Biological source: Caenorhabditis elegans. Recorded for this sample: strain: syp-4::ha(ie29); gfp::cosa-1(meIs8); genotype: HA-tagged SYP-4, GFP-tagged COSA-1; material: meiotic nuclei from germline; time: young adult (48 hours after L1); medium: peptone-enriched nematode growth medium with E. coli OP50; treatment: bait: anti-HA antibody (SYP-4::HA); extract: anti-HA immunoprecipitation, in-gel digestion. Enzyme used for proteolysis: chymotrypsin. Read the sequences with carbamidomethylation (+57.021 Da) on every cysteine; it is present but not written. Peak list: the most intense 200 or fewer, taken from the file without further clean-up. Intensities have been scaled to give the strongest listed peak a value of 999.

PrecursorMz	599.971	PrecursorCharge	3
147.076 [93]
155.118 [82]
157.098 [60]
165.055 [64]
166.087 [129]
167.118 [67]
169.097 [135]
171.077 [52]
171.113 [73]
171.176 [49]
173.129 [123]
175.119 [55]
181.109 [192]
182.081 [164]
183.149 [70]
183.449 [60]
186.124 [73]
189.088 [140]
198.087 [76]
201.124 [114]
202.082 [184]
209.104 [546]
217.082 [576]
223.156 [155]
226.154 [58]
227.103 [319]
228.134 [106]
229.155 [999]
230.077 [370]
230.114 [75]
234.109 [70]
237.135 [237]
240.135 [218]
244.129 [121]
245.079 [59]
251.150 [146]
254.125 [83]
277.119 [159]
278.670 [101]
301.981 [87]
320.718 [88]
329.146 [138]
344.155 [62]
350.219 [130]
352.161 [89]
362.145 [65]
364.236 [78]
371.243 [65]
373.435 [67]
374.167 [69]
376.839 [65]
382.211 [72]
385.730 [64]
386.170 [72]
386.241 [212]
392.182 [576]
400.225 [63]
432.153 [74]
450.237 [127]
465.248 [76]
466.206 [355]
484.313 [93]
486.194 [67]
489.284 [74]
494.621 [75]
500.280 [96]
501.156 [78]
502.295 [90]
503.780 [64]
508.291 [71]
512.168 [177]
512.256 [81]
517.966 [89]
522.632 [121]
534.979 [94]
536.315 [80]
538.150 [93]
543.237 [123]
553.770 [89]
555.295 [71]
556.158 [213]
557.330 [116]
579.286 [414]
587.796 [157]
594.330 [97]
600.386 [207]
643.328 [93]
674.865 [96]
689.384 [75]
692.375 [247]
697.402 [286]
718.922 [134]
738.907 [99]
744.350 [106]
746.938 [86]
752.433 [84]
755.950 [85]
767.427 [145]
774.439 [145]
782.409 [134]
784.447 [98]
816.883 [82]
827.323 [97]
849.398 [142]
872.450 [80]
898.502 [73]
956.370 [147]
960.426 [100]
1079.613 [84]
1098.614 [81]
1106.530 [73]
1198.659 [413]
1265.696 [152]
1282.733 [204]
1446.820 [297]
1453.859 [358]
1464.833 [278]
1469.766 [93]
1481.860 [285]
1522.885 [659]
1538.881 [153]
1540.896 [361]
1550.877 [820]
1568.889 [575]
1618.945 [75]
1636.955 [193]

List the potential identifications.
NDVHLIKEGDKVGASES [very high]

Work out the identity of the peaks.
849.398 = y9; 1106.530 = y11; 553.770 = y11 2+; 1469.766 = y14; 230.077 = b2; 329.146 = b3; 466.206 = b4; 579.286 = b5; 692.375 = b6; 674.865 = b12 2+; 782.409 = b15 2+; 217.082 = y2-H2O; 960.426 = y10-H2O; 202.082 = a2

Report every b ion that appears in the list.
b2, b3, b4, b5, b6, b12 and b15.

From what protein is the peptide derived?
Large ribosomal subunit protein uL10 (rplp-0, Q93572), residues 156 to 172.